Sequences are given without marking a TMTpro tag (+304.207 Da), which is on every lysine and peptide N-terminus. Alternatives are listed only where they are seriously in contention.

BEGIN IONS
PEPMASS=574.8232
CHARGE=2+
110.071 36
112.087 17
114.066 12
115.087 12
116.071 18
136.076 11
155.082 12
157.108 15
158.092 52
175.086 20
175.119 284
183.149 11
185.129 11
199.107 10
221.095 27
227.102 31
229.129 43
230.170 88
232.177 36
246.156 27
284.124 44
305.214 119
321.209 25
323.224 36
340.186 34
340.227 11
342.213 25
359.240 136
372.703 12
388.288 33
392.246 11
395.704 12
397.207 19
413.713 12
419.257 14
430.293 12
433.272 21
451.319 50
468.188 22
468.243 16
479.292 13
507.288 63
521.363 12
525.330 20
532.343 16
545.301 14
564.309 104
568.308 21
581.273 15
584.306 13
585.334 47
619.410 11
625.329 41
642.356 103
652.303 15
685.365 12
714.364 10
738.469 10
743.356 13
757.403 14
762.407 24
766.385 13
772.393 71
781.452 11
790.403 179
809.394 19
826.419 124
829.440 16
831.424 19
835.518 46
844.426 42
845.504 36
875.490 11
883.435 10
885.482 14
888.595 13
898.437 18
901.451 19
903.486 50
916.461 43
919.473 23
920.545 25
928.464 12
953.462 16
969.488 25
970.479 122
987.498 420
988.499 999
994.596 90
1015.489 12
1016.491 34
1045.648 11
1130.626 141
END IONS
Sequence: W[Oxidation]GPELAR (confidence 90%)
PTMs: oxidation on W1
Calculated monoisotopic mass: 1147.6310 Da
Error: +0.7 ppm
Explained intensity: 33%
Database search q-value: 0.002
Order not shown by the fragments: P3-E4
Assignments:
ion	m/z
y_1	175.119
b_4	790.403
y_3	359.240
cleaved tag	305.214
b_2	564.309
y_6	642.356
b_4-H2O	772.393
b_1	507.288
y_1-NH3	158.092
b_5	903.486
y_5	585.334
int(GPE)	284.124
y_2-NH3	229.129
y_6-NH3	625.329
int(PEL)	340.186
y_2	246.156
y_3-NH3	342.213
a_4	762.407
y_5-NH3	568.308
int(GPEL)	397.207
imm. R-NH3	112.087
y_1-H2O	157.108
b_5-H2O	885.482
a_1	479.292
a_5	875.490

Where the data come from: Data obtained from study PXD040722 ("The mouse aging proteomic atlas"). The sample under study is from Mus musculus. Conditions of this sample: strain: C57BL/6J; genotype: wild type; mixed in run: ages 6, 15, 24 and 30 months. Protease used: trypsin. These spectra were measured on Orbitrap Fusion Lumos.